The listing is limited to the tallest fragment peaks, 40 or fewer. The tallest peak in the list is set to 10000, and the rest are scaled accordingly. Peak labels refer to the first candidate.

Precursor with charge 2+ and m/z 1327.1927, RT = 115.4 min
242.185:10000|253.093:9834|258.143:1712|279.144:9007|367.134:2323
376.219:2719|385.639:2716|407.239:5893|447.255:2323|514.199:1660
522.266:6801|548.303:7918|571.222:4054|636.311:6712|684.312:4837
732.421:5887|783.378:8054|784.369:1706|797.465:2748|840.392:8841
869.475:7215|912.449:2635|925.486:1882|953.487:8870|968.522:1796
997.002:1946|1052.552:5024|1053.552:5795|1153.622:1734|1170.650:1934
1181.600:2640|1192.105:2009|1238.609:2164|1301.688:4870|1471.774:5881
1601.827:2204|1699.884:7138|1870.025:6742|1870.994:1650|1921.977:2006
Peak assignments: -
Proposed peptides: no reliable match
Precursor neutral mass: 2652.371 Da

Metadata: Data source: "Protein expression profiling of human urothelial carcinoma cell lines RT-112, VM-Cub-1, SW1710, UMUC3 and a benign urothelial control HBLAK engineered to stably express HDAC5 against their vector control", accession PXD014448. Sampled organism(s): Homo sapiens. Digestion was done with trypsin. Peptides were fragmented with HCD and the spectra were recorded on Q Exactive.